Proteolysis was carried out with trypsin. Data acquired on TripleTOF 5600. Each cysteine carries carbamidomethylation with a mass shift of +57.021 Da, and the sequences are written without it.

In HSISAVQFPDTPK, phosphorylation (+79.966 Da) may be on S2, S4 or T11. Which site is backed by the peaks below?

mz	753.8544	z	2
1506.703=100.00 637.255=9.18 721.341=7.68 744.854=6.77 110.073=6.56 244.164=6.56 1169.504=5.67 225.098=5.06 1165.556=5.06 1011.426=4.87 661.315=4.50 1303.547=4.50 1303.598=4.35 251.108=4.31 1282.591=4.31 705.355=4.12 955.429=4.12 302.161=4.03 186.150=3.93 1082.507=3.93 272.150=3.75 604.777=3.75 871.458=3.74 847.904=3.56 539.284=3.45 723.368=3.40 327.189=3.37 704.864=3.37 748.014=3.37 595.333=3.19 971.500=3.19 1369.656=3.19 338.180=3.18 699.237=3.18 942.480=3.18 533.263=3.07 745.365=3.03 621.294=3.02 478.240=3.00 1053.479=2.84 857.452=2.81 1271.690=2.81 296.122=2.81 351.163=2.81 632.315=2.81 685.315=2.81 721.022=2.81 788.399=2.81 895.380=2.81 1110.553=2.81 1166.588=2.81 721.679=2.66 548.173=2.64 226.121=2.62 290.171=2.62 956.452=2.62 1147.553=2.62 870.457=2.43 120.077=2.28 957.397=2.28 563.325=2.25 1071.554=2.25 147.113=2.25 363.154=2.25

The modification is located at T11, i.e. HSISAVQFPDT(ph)PK. There is a fit between y5 at 637.255, b7 at 723.368 and b10 at 1082.507 and T11, and none between y5 at 637.255, b7 at 723.368 and b10 at 1082.507 and S4. Take b2 at 225.098, y5 at 637.255 and y10 at 1169.504: this evidence fits T11 and not S2.

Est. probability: 0.99
Fragment ions:
110.07  imm. H
120.08  imm. F
147.11  y1
225.10  b2
244.16  y2
338.18  b3
478.24  b5-H2O
533.26  b10-NH3++
539.28  y5-H3PO4
637.26  y5
685.32  y12++
704.86  parent-H3PO4++
705.36  b7-H2O
723.37  b7
744.85  parent-H2O++
870.46  b8
1071.55  y10-H3PO4
1082.51  b10
1165.56  b11-H3PO4
1169.50  y10
1282.59  y11
1369.66  y12